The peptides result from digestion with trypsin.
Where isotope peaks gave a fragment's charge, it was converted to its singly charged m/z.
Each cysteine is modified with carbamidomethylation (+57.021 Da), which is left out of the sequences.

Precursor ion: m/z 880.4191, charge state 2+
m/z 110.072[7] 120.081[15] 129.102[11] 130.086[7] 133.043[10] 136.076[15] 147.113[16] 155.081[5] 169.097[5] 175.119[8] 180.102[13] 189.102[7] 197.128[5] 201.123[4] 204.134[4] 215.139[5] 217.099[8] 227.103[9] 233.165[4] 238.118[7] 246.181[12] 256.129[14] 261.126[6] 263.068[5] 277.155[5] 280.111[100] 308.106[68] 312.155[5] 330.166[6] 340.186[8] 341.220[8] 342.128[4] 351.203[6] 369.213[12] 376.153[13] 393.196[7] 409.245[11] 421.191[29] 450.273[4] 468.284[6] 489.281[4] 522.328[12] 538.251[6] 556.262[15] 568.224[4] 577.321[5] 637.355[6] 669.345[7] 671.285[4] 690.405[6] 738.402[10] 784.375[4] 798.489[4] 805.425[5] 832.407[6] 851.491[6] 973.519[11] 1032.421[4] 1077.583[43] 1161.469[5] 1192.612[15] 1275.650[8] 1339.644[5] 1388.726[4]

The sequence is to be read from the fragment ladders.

The 2+ precursor at m/z 880.4191 corresponds to a neutral mass of 1758.824 Da.

y series, read from the C-terminus, beginning at water plus a proton (19.018):
y1 147.113: +128.095 = K
y2 246.181: +99.068 = V
y3 409.245: +163.064 = Y
y4 522.328: +113.083 = L/I
y5 637.355: +115.027 = D
y6 738.402: +101.047 = T
y7 851.491: +113.089 = L/I
y9 1077.583: +226.092 = a gap that may be E + P (this step gives no order)
y10 1192.612: +115.029 = D
y11 1339.644: +147.032 = M(+15.99)
Last y ion to MH+: 420.19 = residues not identified by this step

b ions: N-terminus first, starting mass one proton (1.007):
b2 308.106: +307.099 = a gap that may be C(+57.02) + F (this step gives no order)
b3 421.191: +113.085 = L/I
b4 568.224: +147.033 = M(+15.99)

Putting the steps together: <307.099>LM(+15.99)D<226.092>LTDLYVK. This is not a full sequence. L = Leu or Ile.

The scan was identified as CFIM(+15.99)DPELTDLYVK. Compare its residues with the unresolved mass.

- C(+57.02)F: calculated 307.099, observed 307.099
- PE: calculated 226.095, observed 226.092
Peptide mass: 1758.821 Da (calculated).

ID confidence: 0.99
Peak assignments: F immonium (120.081), y1-H2O (129.102), y1-NH3 (130.086), a1 (133.043), Y immonium (136.076), y1 (147.113), int(LT-H2O) (197.128), int(LT) (215.139), int(PE) (227.103), y2 (246.181), int(IM(+15.99)) (261.126), int(M(+15.99)D) (263.068), int(LY) (277.155), a2 (280.111), b2 (308.106), int(LTD-H2O) (312.155), int(LTD) (330.166), int(PEL) (340.186), int(DPE) (342.128), int(IM(+15.99)D) (376.153), a3 (393.196), y3 (409.245), b3 (421.191), y4 (522.328), int(PELTD) (556.262), b4 (568.224), y5 (637.355), int(PELTDL) (669.345), y6 (738.402), y7 (851.491), y9 (1077.583), y10 (1192.612), y11-CH4SO (1275.650), y11 (1339.644), y12-CH4SO (1388.726)